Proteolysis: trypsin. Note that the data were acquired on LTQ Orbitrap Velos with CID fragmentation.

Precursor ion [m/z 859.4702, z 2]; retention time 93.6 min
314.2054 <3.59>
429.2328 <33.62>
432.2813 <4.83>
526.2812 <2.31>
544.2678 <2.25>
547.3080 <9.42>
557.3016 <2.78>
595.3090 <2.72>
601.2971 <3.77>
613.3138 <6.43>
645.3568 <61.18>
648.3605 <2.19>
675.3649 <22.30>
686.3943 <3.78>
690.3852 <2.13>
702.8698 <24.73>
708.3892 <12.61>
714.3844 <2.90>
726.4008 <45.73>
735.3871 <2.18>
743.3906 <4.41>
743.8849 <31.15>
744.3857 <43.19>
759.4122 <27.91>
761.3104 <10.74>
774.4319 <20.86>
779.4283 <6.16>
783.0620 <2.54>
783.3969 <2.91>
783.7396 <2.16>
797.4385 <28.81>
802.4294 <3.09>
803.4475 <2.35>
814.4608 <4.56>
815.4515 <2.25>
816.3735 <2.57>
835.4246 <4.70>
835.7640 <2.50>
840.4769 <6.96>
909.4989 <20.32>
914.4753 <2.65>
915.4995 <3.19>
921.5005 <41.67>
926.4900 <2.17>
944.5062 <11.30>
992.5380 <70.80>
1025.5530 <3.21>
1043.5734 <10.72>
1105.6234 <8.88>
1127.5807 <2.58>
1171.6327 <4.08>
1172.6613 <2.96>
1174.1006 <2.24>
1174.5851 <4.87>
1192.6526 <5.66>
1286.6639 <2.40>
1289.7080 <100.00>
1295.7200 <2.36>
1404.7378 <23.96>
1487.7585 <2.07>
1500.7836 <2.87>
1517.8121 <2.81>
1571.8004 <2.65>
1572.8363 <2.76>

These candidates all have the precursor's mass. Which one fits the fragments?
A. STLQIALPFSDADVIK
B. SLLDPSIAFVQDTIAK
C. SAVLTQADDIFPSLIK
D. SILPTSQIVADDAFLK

B = SLLDPSIAFVQDTIAK.

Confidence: 0.99
Fragment matches: 432.2813 y4; 547.3080 y5; 675.3649 y6; 774.4319 y7; 921.5005 y8; 992.5380 y9; 1105.6234 y10; 1192.6526 y11; 1289.7080 y12; 645.3568 y12²⁺; 1404.7378 y13; 702.8698 y13²⁺; 1517.8121 y14; 759.4122 y14²⁺; 314.2054 b3; 429.2328 b4; 526.2812 b5; 613.3138 b6; 726.4008 b7; 797.4385 b8; 944.5062 b9; 1043.5734 b10; 1171.6327 b11; 1286.6639 b12; 1500.7836 b14; 595.3090 b6-H2O; 708.3892 b7-H2O; 779.4283 b8-H2O; 926.4900 b9-H2O